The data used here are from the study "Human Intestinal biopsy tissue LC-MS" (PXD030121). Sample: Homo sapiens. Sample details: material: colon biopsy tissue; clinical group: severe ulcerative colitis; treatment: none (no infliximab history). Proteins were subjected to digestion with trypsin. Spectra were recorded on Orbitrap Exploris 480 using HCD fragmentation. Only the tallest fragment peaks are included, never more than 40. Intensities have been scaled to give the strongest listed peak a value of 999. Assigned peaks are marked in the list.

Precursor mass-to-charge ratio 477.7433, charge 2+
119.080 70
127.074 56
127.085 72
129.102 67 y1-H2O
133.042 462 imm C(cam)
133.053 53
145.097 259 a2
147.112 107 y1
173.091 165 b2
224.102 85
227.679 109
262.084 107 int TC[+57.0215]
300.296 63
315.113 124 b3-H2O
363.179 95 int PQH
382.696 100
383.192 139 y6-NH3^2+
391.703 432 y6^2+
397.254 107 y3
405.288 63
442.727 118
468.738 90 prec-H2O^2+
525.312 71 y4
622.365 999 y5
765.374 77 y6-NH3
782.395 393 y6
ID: ATC[+57.0215]PQHLK [high, 99%]
Calculated monoisotopic mass: 953.4753 Da
Error: -3.4 ppm
Intensity explained: 82%
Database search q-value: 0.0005
Taxon: Homo sapiens
Measured neutral mass: 953.472 Da